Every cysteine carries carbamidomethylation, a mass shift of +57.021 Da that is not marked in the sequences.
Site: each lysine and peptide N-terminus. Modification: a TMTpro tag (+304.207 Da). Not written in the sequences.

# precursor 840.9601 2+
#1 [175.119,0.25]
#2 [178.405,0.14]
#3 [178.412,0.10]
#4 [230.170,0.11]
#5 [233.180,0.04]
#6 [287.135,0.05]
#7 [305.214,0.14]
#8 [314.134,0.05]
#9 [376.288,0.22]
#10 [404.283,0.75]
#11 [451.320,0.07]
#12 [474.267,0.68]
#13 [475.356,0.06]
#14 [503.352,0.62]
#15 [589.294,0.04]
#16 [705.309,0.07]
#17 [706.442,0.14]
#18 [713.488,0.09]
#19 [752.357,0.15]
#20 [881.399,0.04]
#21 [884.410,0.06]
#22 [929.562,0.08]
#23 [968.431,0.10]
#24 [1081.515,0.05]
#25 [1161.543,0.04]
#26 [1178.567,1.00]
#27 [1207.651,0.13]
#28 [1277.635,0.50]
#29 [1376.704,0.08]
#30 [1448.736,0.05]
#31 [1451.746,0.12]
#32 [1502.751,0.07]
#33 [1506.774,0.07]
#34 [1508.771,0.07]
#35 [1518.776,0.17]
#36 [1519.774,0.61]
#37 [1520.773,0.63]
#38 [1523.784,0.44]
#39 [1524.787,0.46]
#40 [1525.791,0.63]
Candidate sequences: {"VVPLSEYDAVER": "99%"}
Mods: only the fixed ones
Molecular formula: C69[13C]7H122N16[15N]2O24
Intensity explained: 55%
Cleavages seen: 9 of 11
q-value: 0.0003
Termini: one end was not made by the enzyme
Ion assignments: [(1178.567, "y10"), (404.283, "b1"), (474.267, "y4"), (503.352, "b2"), (1277.635, "y11"), (175.119, "y1"), (376.288, "a1"), (752.357, "y6"), (305.214, "intact tag"), (1207.651, "b8"), (968.431, "y8"), (713.488, "b4"), (929.562, "b6"), (705.309, "int. PLSEYD"), (475.356, "a2"), (1081.515, "y9"), (287.135, "y2-NH3"), (589.294, "y5"), (1161.543, "y10-NH3"), (881.399, "y7")]

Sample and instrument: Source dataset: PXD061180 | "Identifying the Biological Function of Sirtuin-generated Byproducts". The biological material was derived from Homo sapiens. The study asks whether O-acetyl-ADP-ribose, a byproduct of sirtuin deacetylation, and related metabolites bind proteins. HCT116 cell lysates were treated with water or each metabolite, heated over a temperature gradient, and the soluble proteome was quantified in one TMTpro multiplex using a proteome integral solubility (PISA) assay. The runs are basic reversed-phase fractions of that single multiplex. Digested with trypsin. Acquisition: HCD on Orbitrap Fusion Lumos.